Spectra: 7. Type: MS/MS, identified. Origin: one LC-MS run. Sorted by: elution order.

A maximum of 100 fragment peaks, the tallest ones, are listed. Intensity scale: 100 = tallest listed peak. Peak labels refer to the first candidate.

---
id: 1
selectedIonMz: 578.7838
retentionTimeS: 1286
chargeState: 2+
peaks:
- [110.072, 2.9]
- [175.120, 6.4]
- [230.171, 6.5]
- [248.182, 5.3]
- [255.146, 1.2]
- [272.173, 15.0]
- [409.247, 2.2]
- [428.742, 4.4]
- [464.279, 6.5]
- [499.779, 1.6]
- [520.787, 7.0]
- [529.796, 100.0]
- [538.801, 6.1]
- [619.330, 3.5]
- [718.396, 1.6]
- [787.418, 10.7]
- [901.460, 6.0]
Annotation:
175.120,y1+ +R
272.173,y2+ +P
619.330,b4+
718.396,b5+ +V
255.146,y2-NH3+
787.418,b6-H3PO4+
529.796,parent-H3PO4++
230.171,tag ion
First choice: (tmt)-NTSSVS(ph)PR (near certain, 99%)
PTMs: a TMT 6/10/11-plex tag on the N-terminus and phosphorylation on S6; Error: +3.7 ppm; Share of listed intensity explained: 78%; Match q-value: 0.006; Taxon: Homo sapiens

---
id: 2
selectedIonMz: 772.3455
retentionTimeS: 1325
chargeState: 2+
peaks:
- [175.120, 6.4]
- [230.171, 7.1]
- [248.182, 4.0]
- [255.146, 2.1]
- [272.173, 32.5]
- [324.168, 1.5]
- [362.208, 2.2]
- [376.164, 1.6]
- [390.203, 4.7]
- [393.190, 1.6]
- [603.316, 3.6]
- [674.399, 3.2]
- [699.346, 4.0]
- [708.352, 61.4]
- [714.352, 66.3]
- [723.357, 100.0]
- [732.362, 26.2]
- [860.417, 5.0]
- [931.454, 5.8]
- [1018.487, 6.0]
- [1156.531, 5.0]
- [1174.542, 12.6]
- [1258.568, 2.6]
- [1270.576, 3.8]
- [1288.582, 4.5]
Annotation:
175.120,y1+ +R
272.173,y2+ +P
390.203,b1+ +(tmt)-C(cam)
603.316,b4+ +GGV
732.362,b5+ +E
860.417,b6+ +Q
931.454,b7+ +A
1018.487,b8+ +S
255.146,y2-NH3+
714.352,b5-H2O+
1174.542,b10-H3PO4+
362.208,a1+
723.357,parent-H3PO4++
230.171,tag ion
First choice: (tmt)-C(cam)GGVEQASSS(ph)PR (very likely, 90%); else (tmt)-C(cam)GGVEQASS(ph)SPR (long shot, 5%)
The fragments leave the site open.
PTMs: a TMT 6/10/11-plex tag on the N-terminus, carbamidomethylation on C1 and phosphorylation on S10; Error: +4.1 ppm; Share of listed intensity explained: 75%; Taxon: Homo sapiens

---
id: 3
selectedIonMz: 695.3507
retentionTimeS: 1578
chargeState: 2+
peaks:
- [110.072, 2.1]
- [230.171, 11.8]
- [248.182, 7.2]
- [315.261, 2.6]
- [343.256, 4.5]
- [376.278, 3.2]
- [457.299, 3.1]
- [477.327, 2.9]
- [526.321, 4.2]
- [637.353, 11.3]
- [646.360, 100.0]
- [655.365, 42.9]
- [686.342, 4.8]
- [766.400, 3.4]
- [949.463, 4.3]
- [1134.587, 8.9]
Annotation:
376.278,y1+ +K(tmt)
477.327,y2+ +T
766.400,y4+ +C(cam)E
343.256,b1+ +(tmt)-L
457.299,b2+ +N
949.463,y6-H3PO4+
526.321,b3-H3PO4+
315.261,a1+
646.360,parent-H3PO4++
686.342,parent-H2O++
230.171,tag ion
First choice: (tmt)-LNS(ph)C(cam)ETK(tmt) (near certain, 98%)
PTMs: a TMT 6/10/11-plex tag on the N-terminus, phosphorylation on S3, carbamidomethylation on C4 and a TMT 6/10/11-plex tag on K7; Error: +6.6 ppm; Share of listed intensity explained: 67%; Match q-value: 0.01; Taxon: Homo sapiens

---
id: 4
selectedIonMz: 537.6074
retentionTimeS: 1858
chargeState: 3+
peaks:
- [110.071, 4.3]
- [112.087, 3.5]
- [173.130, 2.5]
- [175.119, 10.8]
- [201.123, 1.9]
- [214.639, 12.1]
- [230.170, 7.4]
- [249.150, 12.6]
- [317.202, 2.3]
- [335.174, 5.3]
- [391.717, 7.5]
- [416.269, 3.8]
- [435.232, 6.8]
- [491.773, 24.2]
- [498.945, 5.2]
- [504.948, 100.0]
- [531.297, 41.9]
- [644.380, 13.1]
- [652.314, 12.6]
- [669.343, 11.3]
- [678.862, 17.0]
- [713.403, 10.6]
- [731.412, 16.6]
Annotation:
175.119,y1+ +R
214.639,y3++ +PR
317.202,b1+ +(tmt)-S
416.269,b2+ +V
531.297,b3+ +D
644.380,b4+ +I
731.412,b5+ +S
249.150,y4-H3PO4++
669.343,y6-H3PO4+
335.174,y6-H3PO4++
391.717,y7-H3PO4++
435.232,y8-H3PO4++
491.773,y9-H3PO4++
713.403,b5-H2O+
504.948,parent-H3PO4+++
173.130,int IS-CO
201.123,int IS
112.087,R-NH3 immonium
230.170,tag ion
First choice: (tmt)-SVDISLGDS(ph)PRR (near certain, 99%)
PTMs: a TMT 6/10/11-plex tag on the N-terminus and phosphorylation on S9; Error: -1.5 ppm; Share of listed intensity explained: 88%; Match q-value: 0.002; Taxon: Homo sapiens

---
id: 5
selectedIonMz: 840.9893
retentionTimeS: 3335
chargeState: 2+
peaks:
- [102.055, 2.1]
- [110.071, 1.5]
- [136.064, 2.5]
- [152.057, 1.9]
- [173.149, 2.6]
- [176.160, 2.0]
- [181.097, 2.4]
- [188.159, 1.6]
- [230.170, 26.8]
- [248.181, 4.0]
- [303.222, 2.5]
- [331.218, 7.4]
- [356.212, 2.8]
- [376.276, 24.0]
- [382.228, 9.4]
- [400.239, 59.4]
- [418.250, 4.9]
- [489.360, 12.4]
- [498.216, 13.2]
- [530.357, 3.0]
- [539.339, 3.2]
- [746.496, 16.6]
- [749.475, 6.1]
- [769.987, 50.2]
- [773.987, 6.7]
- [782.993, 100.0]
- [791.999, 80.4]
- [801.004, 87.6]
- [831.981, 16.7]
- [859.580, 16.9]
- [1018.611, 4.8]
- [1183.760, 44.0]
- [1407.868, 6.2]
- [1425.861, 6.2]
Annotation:
376.276,y1+ +K(tmt)
489.360,y2+ +L
746.496,y5+ +GSI
859.580,y6+ +L
1183.760,y9+ +PQV
331.218,b1+ +(tmt)-T
498.216,b2+ +S(ph)
400.239,b2-H3PO4+
303.222,a1+
791.999,parent-H3PO4++
831.981,parent-H2O++
230.170,tag ion
First choice: (tmt)-TS(ph)PQVLGSILK(tmt) (near certain, 99%)
PTMs: a TMT 6/10/11-plex tag on the N-terminus, phosphorylation on S2 and a TMT 6/10/11-plex tag on K11; Error: +0.7 ppm; Share of listed intensity explained: 51%; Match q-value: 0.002; Taxon: Homo sapiens

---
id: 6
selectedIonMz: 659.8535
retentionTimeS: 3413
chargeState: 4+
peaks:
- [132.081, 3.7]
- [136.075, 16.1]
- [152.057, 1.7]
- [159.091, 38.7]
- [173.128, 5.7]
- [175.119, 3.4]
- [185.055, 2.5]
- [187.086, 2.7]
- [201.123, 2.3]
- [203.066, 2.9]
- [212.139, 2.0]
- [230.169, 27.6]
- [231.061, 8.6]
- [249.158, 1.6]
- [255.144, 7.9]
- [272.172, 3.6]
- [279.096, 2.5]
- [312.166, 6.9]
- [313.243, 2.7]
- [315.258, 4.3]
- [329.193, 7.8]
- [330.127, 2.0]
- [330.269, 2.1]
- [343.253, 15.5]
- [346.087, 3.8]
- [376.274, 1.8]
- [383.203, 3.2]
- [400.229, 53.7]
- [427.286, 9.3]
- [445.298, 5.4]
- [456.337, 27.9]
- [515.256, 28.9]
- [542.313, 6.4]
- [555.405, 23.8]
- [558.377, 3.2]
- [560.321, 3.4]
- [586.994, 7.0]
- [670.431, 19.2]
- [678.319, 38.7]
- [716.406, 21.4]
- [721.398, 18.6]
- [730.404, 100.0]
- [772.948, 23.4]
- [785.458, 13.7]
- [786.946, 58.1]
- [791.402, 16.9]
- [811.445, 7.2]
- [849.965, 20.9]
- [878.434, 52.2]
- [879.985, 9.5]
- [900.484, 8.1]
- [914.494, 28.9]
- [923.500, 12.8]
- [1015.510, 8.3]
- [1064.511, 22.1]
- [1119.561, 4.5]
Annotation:
175.119,y1+ +R
272.172,y2+ +P
329.193,y3+ +G
400.229,y4+ +A
515.256,y5+ +D
678.319,y6+ +Y
791.402,y7+ +L
878.434,y8+ +S
1064.511,y9+ +W
811.445,y12++ +SK(tmt)I
343.253,b1+ +(tmt)-I
456.337,b2+ +I
555.405,b3+ +V
670.431,b4+ +D
785.458,b5+ +D
900.484,b6+ +D
1015.510,b7+ +D
730.404,b9++ +SK(tmt)
786.946,b10++ +I
879.985,b11++ +W
923.500,b12++ +S
255.144,y2-NH3+
312.166,y3-NH3+
383.203,y4-NH3+
721.398,b9-H2O++
914.494,b12-H2O++
315.258,a1+
173.128,int SL-CO
185.055,int DS-H2O
201.123,int SL
203.066,int DS
231.061,int DD
279.096,int YD
330.127,int VDD
346.087,int DDD
427.286,int SK(tmt)-H2O
445.298,int SK(tmt)
542.313,int DSK(tmt)-H2O
558.377,int SK(tmt)I
560.321,int DSK(tmt)
136.075,Y immonium
159.091,W immonium
230.169,tag ion
First choice: (tmt)-IIVDDDDSK(tmt)IWSLYDAGPR (near certain, 99%)
PTMs: a TMT 6/10/11-plex tag on the N-terminus and a TMT 6/10/11-plex tag on K9; Error: -1.9 ppm; Share of listed intensity explained: 89%; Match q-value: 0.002; Taxon: Homo sapiens

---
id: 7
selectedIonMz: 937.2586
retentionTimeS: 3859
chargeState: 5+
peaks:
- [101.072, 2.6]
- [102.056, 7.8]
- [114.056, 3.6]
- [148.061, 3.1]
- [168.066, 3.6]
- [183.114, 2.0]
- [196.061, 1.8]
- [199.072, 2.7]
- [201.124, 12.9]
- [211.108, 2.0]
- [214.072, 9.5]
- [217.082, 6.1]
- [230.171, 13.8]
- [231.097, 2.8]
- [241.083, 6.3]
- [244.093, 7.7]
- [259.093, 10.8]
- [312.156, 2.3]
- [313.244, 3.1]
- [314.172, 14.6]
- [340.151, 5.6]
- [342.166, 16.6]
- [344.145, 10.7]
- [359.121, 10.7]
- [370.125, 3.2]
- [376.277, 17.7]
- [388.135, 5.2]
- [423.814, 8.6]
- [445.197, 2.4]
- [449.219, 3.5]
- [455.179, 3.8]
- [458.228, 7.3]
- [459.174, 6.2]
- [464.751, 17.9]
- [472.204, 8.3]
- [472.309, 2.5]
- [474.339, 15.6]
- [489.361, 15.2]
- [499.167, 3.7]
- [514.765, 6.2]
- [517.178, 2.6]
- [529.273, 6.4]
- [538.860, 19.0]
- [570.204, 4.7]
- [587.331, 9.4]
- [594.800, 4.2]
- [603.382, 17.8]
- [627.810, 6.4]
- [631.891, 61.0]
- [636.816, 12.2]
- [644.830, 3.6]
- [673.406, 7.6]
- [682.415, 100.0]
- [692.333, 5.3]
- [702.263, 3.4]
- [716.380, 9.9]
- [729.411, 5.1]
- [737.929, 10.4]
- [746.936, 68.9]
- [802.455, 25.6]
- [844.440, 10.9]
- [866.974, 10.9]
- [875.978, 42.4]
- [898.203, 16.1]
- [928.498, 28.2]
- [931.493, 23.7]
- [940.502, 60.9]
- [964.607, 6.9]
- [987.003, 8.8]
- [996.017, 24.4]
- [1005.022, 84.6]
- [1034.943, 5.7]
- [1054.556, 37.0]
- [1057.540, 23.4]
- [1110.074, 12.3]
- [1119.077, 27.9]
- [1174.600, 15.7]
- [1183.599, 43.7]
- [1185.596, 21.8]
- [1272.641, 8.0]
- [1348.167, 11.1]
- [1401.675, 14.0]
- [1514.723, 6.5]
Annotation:
376.277,y1+ +K(tmt)
489.361,y2+ +L
423.814,y3++ +K(tmt)
474.339,y4++ +T
538.860,y5++ +E
603.382,y6++ +E
631.891,y7++ +G
682.415,y8++ +T
746.936,y9++ +E
875.978,y11++ +EE
940.502,y12++ +E
1054.556,y14++ +EV
1119.077,y15++ +E
594.800,b8++
673.406,y8-H2O++
737.929,y9-H2O++
802.455,y10-H2O++
866.974,y11-H2O++
931.493,y12-H2O++
1110.074,y15-H2O++
199.072,int SE-H2O
217.082,int SE
231.097,int ET
241.083,int EE-H2O
244.093,int DQ
259.093,int EE
344.145,int DID
359.121,int DQD
370.125,int EEE-H2O
388.135,int EEE
445.197,int SELD
458.228,int QSEL
459.174,int DLDD
472.204,int LDQD
472.309,int NK(tmt)
517.178,int EEEE
716.380,int DNK(tmt)E
729.411,int NK(tmt)EQ
101.072,Q immonium
102.056,E immonium
230.171,tag ion
First choice: (ac)-MADIDNK(tmt)EQSELDQDLDDVEEVEEEETGEETK(tmt)LK(tmt) (very likely, 90%)
PTMs: acetylation on the N-terminus, a TMT 6/10/11-plex tag on K7, a TMT 6/10/11-plex tag on K32 and a TMT 6/10/11-plex tag on K34; Error: +3.1 ppm; Share of listed intensity explained: 59%; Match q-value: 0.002; Taxon: Homo sapiens

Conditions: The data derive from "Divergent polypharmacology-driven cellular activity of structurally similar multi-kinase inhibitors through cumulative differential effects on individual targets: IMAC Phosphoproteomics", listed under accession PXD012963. Taxon: Homo sapiens. The study compares two structurally related multi-kinase inhibitors, foretinib and cabozantinib, in lung cancer cells to explain their different anticancer activity. This dataset holds IMAC phosphoproteomics of H1155 cells treated with either drug or DMSO in duplicate, with all six samples combined in one TMT 6-plex pool and split into fractions. Sample details: strain: NCI-H1155; material: cells; health: lung cancer cell line; dose: 1 µM; time: 3 h; extract: IMAC phosphopeptide enrichment; tmt channels: DMSO vehicle, foretinib, cabozantinib (duplicates each). Enzyme: trypsin. What were the spectra measured on? Q Exactive.